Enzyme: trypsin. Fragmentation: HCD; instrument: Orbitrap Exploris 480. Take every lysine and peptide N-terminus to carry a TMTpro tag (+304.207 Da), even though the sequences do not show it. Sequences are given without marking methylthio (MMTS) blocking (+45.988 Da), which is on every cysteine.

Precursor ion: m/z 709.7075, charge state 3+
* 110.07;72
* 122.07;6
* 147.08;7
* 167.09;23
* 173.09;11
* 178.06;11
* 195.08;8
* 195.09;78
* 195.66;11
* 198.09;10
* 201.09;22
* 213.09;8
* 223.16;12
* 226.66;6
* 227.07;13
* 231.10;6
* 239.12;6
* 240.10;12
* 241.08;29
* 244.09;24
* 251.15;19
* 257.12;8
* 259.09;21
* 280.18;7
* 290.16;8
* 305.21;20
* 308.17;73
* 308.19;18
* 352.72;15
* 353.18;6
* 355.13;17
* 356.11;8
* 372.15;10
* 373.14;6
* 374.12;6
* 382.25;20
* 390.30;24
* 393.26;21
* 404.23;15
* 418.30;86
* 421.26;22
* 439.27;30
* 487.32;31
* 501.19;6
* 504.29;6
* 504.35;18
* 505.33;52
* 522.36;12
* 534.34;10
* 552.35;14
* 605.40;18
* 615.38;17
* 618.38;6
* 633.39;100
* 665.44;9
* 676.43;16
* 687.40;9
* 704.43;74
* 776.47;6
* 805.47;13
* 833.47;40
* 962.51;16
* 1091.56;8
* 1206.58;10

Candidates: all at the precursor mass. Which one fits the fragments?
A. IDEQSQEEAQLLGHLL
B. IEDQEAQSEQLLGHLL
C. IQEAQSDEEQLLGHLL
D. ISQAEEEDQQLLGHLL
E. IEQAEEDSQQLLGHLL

ISQAEEEDQQLLGHLL, listed as D.

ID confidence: 99%
What each peak is:
- 110.07: H immonium
- 167.09: GH-CO internal
- 173.09: AE-CO internal
- 195.09: GH internal
- 201.09: AE internal
- 223.16: HL-CO internal
- 231.10: EE-CO internal
- 241.08: EE-H2O internal
- 244.09: DQ internal
- 251.15: HL internal
- 257.12: QQ internal
- 259.09: EE internal
- 305.21: cleaved tag
- 308.17: LGH internal
- 355.13: EDQ-H2O internal
- 356.11: EED-H2O internal
- 372.15: DQQ internal
- 373.14: EDQ internal
- 374.12: EED internal
- 382.25: y3
- 390.30: a1
- 418.30: b1
- 421.26: y4-H2O
- 439.27: y4
- 487.32: b2-H2O
- 501.19: EDQQ internal
- 505.33: b2
- 552.35: y5
- 605.40: a3
- 615.38: b3-H2O
- 633.39: b3
- 665.44: y6
- 676.43: a4
- 687.40: b4-NH3
- 704.43: b4
- 776.47: y7-NH3
- 805.47: a5
- 833.47: b5
- 962.51: b6
- 1091.56: b7
- 1206.58: b8